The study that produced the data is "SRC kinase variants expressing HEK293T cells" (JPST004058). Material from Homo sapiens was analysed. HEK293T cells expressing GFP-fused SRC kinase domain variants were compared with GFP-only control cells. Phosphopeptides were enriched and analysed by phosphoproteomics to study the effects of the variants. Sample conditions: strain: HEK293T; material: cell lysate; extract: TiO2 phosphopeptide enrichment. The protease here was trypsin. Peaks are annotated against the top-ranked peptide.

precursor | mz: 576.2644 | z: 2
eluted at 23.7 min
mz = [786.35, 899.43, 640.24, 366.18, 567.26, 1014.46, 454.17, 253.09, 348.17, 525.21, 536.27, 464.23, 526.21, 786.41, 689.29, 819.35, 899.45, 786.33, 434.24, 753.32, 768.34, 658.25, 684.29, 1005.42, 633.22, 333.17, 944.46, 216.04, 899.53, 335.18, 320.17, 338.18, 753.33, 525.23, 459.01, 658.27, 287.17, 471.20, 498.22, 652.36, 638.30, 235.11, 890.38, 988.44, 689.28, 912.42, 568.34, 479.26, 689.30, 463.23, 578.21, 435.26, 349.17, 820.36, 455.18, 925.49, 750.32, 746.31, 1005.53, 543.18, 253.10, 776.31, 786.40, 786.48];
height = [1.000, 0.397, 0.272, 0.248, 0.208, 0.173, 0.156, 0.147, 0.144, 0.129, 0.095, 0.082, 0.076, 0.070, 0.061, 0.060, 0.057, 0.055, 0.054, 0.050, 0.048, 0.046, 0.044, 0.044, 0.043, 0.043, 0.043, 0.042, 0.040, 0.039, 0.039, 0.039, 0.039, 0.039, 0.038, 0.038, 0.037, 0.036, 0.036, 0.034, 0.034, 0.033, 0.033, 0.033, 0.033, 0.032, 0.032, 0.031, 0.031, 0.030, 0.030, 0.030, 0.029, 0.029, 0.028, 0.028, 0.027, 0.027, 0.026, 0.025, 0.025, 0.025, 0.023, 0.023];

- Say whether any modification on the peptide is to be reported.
  Yes. Reportable: phosphorylation on Y6.

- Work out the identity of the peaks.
  689.29 = y5 | 786.35 = y6 +P | 899.43 = y7 +I | 1014.46 = y8 +D | 253.10 = b2 +HD | 366.18 = b3 +I | 463.23 = b4 +P | 819.35 = b6 +IY[Phospho] | 890.38 = b7 +A | 1005.42 = b8 +D | 768.34 = y6-H2O | 348.17 = b3-H2O | 338.18 = a3 | 567.26 = precursor-H2O++ | 454.17 = internal-PIY[Phospho] | 525.21 = internal-PIY[Phospho]A | 543.18 = internal-IY[Phospho]AD | 640.24 = internal-PIY[Phospho]AD

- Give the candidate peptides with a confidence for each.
  HDIPIY[Phospho]ADK (confident)

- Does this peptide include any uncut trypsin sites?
  Missed cleavages: none.

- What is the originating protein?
  Inorganic pyrophosphatase (PPA1, Q15181), residues 33 to 41.